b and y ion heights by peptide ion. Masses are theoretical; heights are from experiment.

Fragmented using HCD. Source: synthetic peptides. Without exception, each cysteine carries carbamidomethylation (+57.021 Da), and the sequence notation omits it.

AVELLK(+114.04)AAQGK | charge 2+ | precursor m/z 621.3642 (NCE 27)
147.113	6 "y1"
171.113	52 "b2"
204.134	36 "y2"
300.155	67 "b3"
332.193	22 "y3"
358.706	3 "y6(2+)"
403.230	31 "y4"
413.239	48 "b4"
415.248	11 "y7(2+)"
471.790	23 "y8(2+)"
474.267	64 "y5"
526.324	20 "b5"
536.311	46 "y9(2+)"
585.846	11 "y10(2+)"
716.405	100 "y6"
768.461	15 "b6"
829.489	82 "y7"
839.499	9 "b7"
910.536	13 "b8"
942.573	60 "y8"
1038.594	18 "b9"
1071.616	58 "y9"
1095.616	4 "b10"

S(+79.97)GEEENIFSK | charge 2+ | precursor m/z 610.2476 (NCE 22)
147.113	15 "y1"
225.027	12 "b2"
234.145	45 "y2"
354.070	38 "b3"
381.213	66 "y3"
483.112	8 "b4"
494.297	11 "y4"
498.238	3 "y8(2+)"
608.340	32 "y5"
612.155	6 "b5"
726.198	4 "b6"
737.383	41 "y6"
839.282	22 "b7"
866.425	100 "y7"
986.350	6 "b8"
995.468	5 "y8"
1052.490	4 "y9"

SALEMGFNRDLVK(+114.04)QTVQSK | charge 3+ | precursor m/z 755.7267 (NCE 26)
147.113	4 "y1"
159.076	18 "b2"
234.145	8 "y2"
272.160	26 "b3"
362.203	7 "y3"
401.203	25 "b4"
461.272	5 "y4"
466.762	11 "y7(2+)"
516.296	5 "y8(2+)"
532.244	6 "b5"
561.256	4 "b10(2+)"
562.320	9 "y5"
572.838	3 "y9(2+)"
589.265	2 "b6"
617.798	3 "b11(2+)"
690.378	12 "y6"
708.402	3 "y11(2+)"
765.423	11 "y12(2+)"
788.401	2 "b13(2+)"
838.958	17 "y13(2+)"
852.430	2 "b14(2+)"
867.468	100 "y14(2+)"
932.516	17 "y7"
932.989	94 "y15(2+)"
997.510	78 "y16(2+)"
1016.518	3 "b17(2+)"
1031.584	5 "y8"
1054.052	28 "y17(2+)"
1121.504	6 "b10"
1234.589	5 "b11"
1333.657	6 "b12"

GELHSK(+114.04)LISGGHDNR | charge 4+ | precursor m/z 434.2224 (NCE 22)
187.071	15 "b2"
271.128	2 "y4(2+)"
285.807	1 "y8(3+)"
289.162	7 "y2"
299.638	1 "y5(2+)"
323.502	3 "y9(3+)"
328.149	6 "y6(2+)"
371.665	43 "y7(2+)"
383.696	9 "b6(2+)"
404.189	3 "y3"
428.207	40 "y8(2+)"
433.225	6 "y11(3+)"
437.214	3 "b4"
440.238	14 "b7(2+)"
478.911	18 "y12(3+)"
484.749	20 "y9(2+)"
496.780	5 "b8(2+)"
516.606	100 "y13(3+)"
524.246	2 "b5"
559.620	5 "y14(3+)"
598.269	1 "y5"
649.334	7 "y11(2+)"
655.291	4 "y6"
742.323	8 "y7"
766.384	3 "b6"
879.468	3 "b7"